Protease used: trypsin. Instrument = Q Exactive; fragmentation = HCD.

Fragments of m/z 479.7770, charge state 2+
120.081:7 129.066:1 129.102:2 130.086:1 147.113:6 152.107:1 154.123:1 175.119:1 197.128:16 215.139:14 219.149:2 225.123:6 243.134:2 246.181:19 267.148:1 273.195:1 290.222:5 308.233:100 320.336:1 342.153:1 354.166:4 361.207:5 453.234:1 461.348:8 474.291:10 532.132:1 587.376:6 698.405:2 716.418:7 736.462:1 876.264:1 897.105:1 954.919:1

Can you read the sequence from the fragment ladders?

At charge 2+, a precursor m/z of 479.7770 gives a neutral mass of 957.539 Da.

y series, read from the C-terminus, beginning at water plus a proton (19.018):
y1 147.113: +128.095 = K
y2 246.181: +99.068 = V
y3 361.207: +115.026 = D
y4 474.291: +113.084 = L/I
y5 587.376: +113.085 = L/I
y6 716.418: +129.042 = E
Last y ion to whole peptide (MH+): 242.13 = tentatively E + L/I, or K + N, order unknown

Together the steps give {242.13}ELLDVK, with each open stretch written as its mass. Any L could be I.

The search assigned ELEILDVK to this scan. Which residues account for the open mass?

Gap 242.13 -> EL (242.127)
Calculated mass 957.538 Da; observed 957.539 Da.

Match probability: 0.99
Annotation:
ion	m/z
y1	147.113
y2	246.181
y3	361.207
y4	474.291
y5	587.376
y6	716.418
b2	243.134
y1-H2O	129.102
y1-NH3	130.086
y6-H2O	698.405
b2-H2O	225.123
b3-H2O	354.166
a2	215.139